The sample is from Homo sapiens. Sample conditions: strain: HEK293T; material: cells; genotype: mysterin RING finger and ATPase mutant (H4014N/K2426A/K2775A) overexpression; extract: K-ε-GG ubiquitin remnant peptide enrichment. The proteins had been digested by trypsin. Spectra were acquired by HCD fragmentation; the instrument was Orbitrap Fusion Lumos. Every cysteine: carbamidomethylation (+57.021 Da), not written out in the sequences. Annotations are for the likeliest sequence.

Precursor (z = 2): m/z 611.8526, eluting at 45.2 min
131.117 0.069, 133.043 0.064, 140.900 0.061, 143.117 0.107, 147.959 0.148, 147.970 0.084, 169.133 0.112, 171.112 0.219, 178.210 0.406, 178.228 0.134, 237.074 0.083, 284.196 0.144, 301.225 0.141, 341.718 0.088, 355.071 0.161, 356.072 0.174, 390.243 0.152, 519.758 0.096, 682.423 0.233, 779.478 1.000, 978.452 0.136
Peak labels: {"779.478": "y6", "682.423": "y5", "171.112": "b2", "390.243": "y6 2+", "284.196": "b3", "143.117": "a2", "341.718": "y5 2+", "133.043": "imm C(cam)"}
Best hit: AVLCPPPVK(+114.04)K
Certainty: 75%
Alternatives: AVLCPPPVKK(+114.04) (15%)
Measured neutral mass: 1221.691 Da